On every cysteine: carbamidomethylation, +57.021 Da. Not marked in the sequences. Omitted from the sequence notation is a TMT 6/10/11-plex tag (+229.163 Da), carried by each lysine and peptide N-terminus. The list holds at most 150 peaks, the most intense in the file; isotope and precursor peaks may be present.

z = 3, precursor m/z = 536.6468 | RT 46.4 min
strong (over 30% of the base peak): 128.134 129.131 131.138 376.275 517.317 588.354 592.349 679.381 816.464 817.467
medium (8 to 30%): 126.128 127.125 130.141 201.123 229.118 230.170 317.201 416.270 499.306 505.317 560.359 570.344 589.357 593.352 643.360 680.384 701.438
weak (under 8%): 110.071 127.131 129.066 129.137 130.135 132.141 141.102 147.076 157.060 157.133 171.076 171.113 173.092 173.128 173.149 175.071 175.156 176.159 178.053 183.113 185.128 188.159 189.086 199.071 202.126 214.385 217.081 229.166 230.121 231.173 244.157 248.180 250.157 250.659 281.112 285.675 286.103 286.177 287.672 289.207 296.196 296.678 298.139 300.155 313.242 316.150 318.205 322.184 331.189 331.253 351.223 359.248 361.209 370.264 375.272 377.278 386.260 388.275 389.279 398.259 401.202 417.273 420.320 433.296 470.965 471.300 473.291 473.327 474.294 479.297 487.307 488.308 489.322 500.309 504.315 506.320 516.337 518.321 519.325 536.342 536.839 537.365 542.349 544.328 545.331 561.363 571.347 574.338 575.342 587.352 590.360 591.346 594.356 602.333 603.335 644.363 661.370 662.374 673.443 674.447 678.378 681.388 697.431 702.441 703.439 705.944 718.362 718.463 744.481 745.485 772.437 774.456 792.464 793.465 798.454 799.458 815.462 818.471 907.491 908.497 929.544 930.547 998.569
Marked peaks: 816.464 (b6), 588.354 (b4), 679.381 (y4), 376.275 (y1), 128.134 (reporter ion), 592.349 (y3), 517.317 (b3), 817.467 (b6 isotope), 129.131 (reporter ion), 131.138 (reporter ion), 230.170 (intact tag), 505.317 (y2), 130.141 (reporter ion), 126.128 (reporter ion), 589.357 (b4 isotope), 201.123 (int. VT), 701.438 (b5), 416.270 (b2), 127.125 (reporter ion), 680.384 (y4 isotope), 229.118 (int. ID), 499.306 (b3-H2O), 570.344 (b4-H2O), 317.201 (b1), 593.352 (y3 isotope), 560.359 (a4), 518.321 (b3 isotope), 377.278 (y1 isotope), 487.307 (y2-H2O), 506.320 (y2 isotope), 702.441 (b5 isotope), 388.275 (a2), 661.370 (y4-H2O), 818.471 (b6 2nd isotope), 792.464 (y5), 147.076 (int. SS-CO), 574.338 (y3-H2O), 673.443 (a5), 298.139 (int. DIS-H2O), 157.133 (int. AI-CO), 300.155 (int. AID), 189.086 (int. SE-CO), 129.137 (reporter ion), 175.071 (int. SS), 183.113 (int. VT-H2O), 571.347 (b4-H2O isotope), 907.491 (y6), 316.150 (int. DIS), 417.273 (b2 isotope), 489.322 (a3), 244.157 (y2-H2O++), 185.128 (int. AI), 500.309 (b3-H2O isotope), 157.060 (int. SS-H2O), 217.081 (int. SE), 130.135 (reporter ion), 561.363 (a4 isotope), 590.360 (b4 2nd isotope), 127.131 (reporter ion), 231.173 (intact tag isotope), 289.207 (a1), 798.454 (b6-H2O), 173.128 (int. VT-CO), 202.126 (int. VT isotope), 681.388 (y4 2nd isotope), 662.374 (y4-H2O isotope), 398.259 (b2-H2O), 199.071 (int. SE-H2O), 793.465 (y5 isotope), 286.177 (int. TAI), 331.189 (y4-H2O++), 488.308 (y2-H2O isotope), 230.121 (int. ID isotope), 359.248 (y1-NH3), 318.205 (b1 isotope), 594.356 (y3 2nd isotope), 575.342 (y3-H2O isotope), 132.141 (reporter ion isotope), 674.447 (a5 isotope), 774.456 (y5-H2O), 296.678 (y3++), 908.497 (y6 isotope), 929.544 (b7), 799.458 (b6-H2O isotope), 287.672 (y3-H2O++), 173.092 (int. TA), 401.202 (int. TAID), 703.439 (b5 2nd isotope), 998.569 (b8-H2O), 389.279 (a2 isotope), 519.325 (b3 2nd isotope), 930.547 (b7 isotope)
Proposed sequence: SVTAIDISSEK
Confidence: very strong, 99%
Modifications: only the fixed ones; Elemental formula: C64[13C]8H124N14[15N]2O24; Theoretical neutral mass: 1606.9183 Da; Error: +0.1 ppm; Intensity explained: 89%; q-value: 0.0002; Stretches of unproven order: none

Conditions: Digestion of the proteins employed trypsin.